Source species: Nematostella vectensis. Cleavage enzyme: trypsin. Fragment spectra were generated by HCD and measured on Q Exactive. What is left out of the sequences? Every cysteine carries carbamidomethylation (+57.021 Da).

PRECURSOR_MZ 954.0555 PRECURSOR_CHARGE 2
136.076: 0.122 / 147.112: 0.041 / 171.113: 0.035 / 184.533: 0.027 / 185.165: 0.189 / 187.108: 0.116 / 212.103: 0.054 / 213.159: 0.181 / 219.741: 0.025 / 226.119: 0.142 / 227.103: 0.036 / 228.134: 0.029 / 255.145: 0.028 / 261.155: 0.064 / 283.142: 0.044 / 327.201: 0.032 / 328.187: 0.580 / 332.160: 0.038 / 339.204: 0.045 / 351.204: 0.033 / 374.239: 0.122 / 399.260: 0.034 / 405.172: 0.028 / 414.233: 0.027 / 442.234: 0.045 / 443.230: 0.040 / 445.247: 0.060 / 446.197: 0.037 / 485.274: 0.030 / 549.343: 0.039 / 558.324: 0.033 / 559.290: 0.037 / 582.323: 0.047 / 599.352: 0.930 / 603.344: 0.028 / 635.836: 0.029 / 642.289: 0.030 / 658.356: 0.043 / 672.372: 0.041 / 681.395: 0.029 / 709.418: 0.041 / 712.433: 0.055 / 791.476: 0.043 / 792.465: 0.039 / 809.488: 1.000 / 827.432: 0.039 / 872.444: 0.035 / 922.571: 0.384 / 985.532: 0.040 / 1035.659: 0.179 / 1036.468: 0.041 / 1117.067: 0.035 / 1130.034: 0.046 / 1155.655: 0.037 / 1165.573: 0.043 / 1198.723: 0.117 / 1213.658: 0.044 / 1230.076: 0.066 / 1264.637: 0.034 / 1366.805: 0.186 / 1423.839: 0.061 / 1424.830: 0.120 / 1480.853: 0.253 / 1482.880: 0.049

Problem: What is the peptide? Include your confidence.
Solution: IVDVGGPAYLLPLPQLNK
Confidence: very strong

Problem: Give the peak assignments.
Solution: Y immonium = 136.076, y1 = 147.112, a2 = 185.165, int GGP = 212.103, b2 = 213.159, int PQ = 226.119, int LN = 228.134, y2 = 261.155, int GGPA = 283.142, b3 = 328.187, int PAY = 332.160, int LPQ = 339.204, y3 = 374.239, int PAYL = 445.247, y4-NH3 = 485.274, int PLPQL = 549.343, int PAYLL = 558.324, y5-NH3 = 582.323, y5 = 599.352, y6 = 712.433, y7-NH3 = 792.465, y7 = 809.488, b9 = 872.444, y8 = 922.571, b10 = 985.532, y9 = 1035.659, y10 = 1198.723, y12 = 1366.805, y13 = 1423.839, y14 = 1480.853

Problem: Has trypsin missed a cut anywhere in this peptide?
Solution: Count: 0.

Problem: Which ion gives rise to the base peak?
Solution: m/z 809.488 represents y7, namely the last 7 residues (PLPQLNK), charge 1+.

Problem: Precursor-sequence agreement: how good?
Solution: Calculated m/z: 954.0537; error: +1.9 ppm.